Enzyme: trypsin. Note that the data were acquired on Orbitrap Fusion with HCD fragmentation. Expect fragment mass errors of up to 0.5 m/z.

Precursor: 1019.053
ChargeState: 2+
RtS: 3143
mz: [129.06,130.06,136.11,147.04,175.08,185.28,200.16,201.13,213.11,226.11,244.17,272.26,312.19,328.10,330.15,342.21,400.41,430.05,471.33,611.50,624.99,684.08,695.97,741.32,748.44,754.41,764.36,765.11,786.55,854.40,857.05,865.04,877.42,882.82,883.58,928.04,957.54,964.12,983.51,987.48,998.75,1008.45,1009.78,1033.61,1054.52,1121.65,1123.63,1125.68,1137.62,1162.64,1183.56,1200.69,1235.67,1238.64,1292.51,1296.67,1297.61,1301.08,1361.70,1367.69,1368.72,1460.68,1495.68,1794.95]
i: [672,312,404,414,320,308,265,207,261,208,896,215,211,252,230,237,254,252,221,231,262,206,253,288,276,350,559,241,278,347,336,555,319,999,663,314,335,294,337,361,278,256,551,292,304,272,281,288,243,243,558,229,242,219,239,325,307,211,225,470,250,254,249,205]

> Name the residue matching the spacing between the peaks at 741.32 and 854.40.
The match is leucine or isoleucine (L/I): gap 113.08, residue mass 113.08.

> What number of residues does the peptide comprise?
The peptide is 19 residues long.

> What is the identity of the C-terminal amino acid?
Residue: lysine (K).

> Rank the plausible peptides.
* VIEEAKALAEHGIVFGEPK - 99%

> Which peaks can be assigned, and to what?
| m/z | ion |
|---|---|
| 129.06 | y1-H2O |
| 147.04 | y1 |
| 213.11 | b2 |
| 226.11 | y2-H2O |
| 244.17 | y2 |
| 342.21 | b3 |
| 430.05 | y4 |
| 471.33 | b4 |
| 624.99 | b12^2 |
| 741.32 | b7 |
| 748.44 | y14^2 |
| 854.40 | b8 |
| 983.51 | y9 |
| 1009.78 | precursor-H2O^2 |
| 1054.52 | b10 |
| 1183.56 | y11 |
| 1296.67 | y12 |
| 1297.61 | y12 13C |
| 1361.70 | b13 |
| 1367.69 | y13 |
| 1368.72 | y13 13C |
| 1460.68 | b14 |
| 1495.68 | y14 |

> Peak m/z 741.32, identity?
m/z 741.32, ion b7, the first 7 residues (VIEEAKA), charge 1+.

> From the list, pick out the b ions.
b2, b3, b4, b7, b8, b10, b12, b13 and b14.

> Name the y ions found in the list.
y1, y2, y4, y9, y11, y12, y13 and y14.